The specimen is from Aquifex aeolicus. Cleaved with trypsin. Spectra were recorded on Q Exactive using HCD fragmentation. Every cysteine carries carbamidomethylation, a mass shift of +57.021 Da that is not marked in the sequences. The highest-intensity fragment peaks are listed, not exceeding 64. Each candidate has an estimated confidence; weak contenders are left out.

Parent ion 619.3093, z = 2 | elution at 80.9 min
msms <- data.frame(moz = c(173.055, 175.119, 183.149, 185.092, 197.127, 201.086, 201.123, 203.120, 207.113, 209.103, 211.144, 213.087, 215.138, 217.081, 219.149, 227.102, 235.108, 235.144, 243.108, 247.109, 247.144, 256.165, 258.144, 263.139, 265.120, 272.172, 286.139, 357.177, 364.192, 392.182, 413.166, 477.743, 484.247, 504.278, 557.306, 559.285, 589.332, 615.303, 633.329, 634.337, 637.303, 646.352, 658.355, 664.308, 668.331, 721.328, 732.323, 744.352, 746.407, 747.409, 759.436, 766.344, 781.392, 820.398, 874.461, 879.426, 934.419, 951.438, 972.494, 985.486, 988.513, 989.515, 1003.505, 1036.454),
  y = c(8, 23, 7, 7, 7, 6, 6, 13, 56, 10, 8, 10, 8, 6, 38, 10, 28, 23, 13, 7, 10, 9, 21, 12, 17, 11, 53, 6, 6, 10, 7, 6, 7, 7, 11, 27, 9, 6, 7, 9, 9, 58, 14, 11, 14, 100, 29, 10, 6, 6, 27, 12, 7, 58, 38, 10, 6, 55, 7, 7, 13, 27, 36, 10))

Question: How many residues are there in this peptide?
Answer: 11 residues long.

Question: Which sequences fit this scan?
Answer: AYEDLGTEAIR 0.99

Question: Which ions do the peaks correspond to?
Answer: 175.119 y1, 207.113 a2, 235.108 b2, 286.139 internal DLG, 589.332 y5, 646.352 y6, 732.323 b7-H2O, 759.436 y7, 874.461 y8, 985.486 y9-H2O, 1003.505 y9

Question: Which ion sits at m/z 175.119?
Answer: m/z 175.119: y1, the last residue (R), charge 1+.

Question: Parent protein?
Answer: C-terminal fumarate hydratase, class I (fumX, O67590), residues 142 to 152.